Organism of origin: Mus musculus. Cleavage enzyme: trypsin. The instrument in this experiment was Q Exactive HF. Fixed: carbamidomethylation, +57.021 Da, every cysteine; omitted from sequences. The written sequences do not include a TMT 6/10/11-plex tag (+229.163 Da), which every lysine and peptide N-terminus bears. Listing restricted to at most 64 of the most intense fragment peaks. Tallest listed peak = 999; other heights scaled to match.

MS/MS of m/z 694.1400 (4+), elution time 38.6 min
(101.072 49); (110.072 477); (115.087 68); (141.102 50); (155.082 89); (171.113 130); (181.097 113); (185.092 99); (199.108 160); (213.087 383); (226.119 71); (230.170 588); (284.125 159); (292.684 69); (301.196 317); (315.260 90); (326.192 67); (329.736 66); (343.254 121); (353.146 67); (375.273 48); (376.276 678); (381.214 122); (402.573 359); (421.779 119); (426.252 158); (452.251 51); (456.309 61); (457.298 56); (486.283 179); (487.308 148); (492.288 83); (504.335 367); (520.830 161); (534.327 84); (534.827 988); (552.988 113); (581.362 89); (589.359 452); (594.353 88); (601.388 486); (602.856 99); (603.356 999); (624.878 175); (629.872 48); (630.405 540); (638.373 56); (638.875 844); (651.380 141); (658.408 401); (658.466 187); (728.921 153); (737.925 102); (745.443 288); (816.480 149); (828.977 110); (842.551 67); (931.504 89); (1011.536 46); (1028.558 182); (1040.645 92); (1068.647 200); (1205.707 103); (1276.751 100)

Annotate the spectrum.
376.276 y1, 504.335 y2, 601.388 y3, 301.196 y3++, 658.408 y4, 745.443 y5, 816.480 y6, 931.504 y7, 1028.558 y8, 658.466 b2, 329.736 b2++, 842.551 b4, 421.779 b4++, 1068.647 b6, 534.827 b6++, 1205.707 b7, 603.356 b7++, 402.573 b7+++, 1276.751 b8, 638.875 b8++, 426.252 b8+++, 737.925 b10++, 492.288 b10+++, 487.308 y2-NH3, 292.684 y3-NH3++, 1011.536 y8-NH3, 594.353 b7-H2O++, 629.872 b8-H2O++, 728.921 b10-H2O++, 828.977 b12-H2O++, 1040.645 a6, 155.082 internal GP, 171.113 internal PT-CO, 181.097 internal PT-H2O, 185.092 internal PS, 199.108 internal PT, 213.087 internal PD, 226.119 internal PQ, 284.125 internal APD, 101.072 Imm-Q, 110.072 Imm-H, 230.170 whole tag

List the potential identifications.
AKPSPEHAPTISAPDASGPQK
ID confidence: probable, 90%